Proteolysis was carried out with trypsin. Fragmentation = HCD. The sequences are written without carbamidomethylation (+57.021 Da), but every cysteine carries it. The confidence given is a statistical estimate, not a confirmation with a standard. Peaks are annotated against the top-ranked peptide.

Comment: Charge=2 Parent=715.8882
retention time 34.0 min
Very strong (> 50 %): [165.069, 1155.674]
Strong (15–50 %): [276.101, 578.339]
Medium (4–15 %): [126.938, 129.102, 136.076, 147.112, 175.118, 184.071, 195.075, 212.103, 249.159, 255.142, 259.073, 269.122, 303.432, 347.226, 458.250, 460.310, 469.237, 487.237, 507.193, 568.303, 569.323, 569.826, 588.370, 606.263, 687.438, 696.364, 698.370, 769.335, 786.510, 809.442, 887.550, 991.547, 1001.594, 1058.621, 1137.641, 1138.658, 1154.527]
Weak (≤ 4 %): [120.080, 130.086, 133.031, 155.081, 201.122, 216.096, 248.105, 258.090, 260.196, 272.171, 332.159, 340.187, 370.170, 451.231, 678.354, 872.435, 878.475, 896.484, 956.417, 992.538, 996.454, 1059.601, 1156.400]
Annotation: 147.11 = y1; 260.20 = y2; 347.23 = y3; 460.31 = y4; 588.37 = y5; 687.44 = y6; 786.51 = y7; 887.55 = y8; 1001.59 = y9; 1058.62 = y10; 1155.67 = y11; 578.34 = y11^2; 276.10 = b2; 129.10 = y1-H2O; 130.09 = y1-NH3; 1137.64 = y11-H2O; 1138.66 = y11-NH3; 569.83 = y11-NH3^2; 212.10 = b2-CH4SO; 258.09 = b2-H2O; 259.07 = b2-NH3; 248.11 = a2; 155.08 = internal PG; 201.12 = internal TV; 216.10 = internal NT; 269.12 = internal PGN; 370.17 = internal PGNT; 469.24 = internal PGNTV; 568.30 = internal PGNTVV
Top hit: M(+15.99)QPGNTVVQLSLK (0.99)
Chemical formula: C61H107N17O20S | Calculated mass: 1429.7599 Da | Intensity explained: 59% | Cleavages seen: 11 of 12 | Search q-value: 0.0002 | Measured neutral mass: 1429.762 Da